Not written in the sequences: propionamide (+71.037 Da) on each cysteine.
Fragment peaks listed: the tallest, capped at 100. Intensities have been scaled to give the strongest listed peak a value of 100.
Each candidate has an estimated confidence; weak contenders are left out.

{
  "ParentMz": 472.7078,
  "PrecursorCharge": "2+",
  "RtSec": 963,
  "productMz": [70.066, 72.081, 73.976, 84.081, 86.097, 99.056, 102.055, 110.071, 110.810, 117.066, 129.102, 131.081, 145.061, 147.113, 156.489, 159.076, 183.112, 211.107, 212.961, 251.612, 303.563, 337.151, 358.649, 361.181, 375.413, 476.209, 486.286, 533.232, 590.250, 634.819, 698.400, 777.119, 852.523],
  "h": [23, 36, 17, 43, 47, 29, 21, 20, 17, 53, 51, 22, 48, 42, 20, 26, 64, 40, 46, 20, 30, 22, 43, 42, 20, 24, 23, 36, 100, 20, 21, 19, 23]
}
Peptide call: [Gln->pyro-Glu]-QVGSGGDGER
Assignment confidence: 99%
Lower-ranked matches: n/a
Monoisotopic mass: 943.3995 Da | Precursor error: +1.6 ppm | Explained intensity: 39% | Cleavages seen: 5 of 9 | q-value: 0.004
Ion assignments: imm(V) (72.081) | imm(E) (102.055) | a2+ (183.112) | b2+ (211.107) | b4-H2O+ (337.151) | y8-H2O++ (358.649) | y3+ (361.181) | y4+ (476.209) | y5+ (533.232) | y6+ (590.250)

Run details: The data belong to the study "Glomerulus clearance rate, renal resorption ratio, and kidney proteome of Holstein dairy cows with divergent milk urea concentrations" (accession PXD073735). The sample was obtained from Bos taurus. The sample: strain: German Holstein; material: kidney cortex and medulla; medium: total mixed ration, 15% crude protein. Cleaved with trypsin. Instrument used: Q Exactive HF.